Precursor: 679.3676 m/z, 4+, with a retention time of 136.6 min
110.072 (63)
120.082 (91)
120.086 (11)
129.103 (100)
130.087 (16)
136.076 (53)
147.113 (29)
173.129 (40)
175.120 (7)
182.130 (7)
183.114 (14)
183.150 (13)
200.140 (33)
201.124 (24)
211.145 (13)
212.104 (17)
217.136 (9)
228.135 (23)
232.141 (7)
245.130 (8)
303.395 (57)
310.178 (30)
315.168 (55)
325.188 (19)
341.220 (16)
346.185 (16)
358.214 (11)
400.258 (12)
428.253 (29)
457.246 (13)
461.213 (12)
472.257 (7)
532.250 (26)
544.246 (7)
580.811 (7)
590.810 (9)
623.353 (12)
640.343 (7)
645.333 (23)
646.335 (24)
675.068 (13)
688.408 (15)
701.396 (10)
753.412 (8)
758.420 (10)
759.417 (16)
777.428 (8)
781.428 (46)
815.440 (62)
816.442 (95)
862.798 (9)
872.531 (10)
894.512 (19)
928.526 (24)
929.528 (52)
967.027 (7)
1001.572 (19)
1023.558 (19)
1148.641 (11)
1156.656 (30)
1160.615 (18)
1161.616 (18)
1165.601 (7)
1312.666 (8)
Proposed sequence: KAVADGRGDNVPIFLHEIPNLFYK selected as M+1
Probability: 0.75
Could also be: other (0.25)
Observed mass: 2713.441 Da (M+1 peak)
Identified fragments: 147.113 -> y1, 310.178 -> y2, 457.246 -> y3, 781.428 -> y6, 894.512 -> y7, 1023.558 -> y8, 1160.615 -> y9, 580.811 -> y9^2, 200.140 -> b2, 590.810 -> b12^2, 777.428 -> b15^2, 967.027 -> b18^2, 129.103 -> y1-18, 130.087 -> y1-17, 758.420 -> y12-18^2, 182.130 -> b2-18, 183.114 -> b2-17, 325.188 -> int IPN, 358.214 -> int PIF, 472.257 -> int PNLF, 110.072 -> H immonium, 120.082 -> F immonium, 136.076 -> Y immonium, 1161.616 -> y9 M+1

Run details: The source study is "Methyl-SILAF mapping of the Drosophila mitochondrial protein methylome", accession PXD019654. organism=Drosophila melanogaster. enzyme=trypsin. The technique used to fragment the peptides was HCD.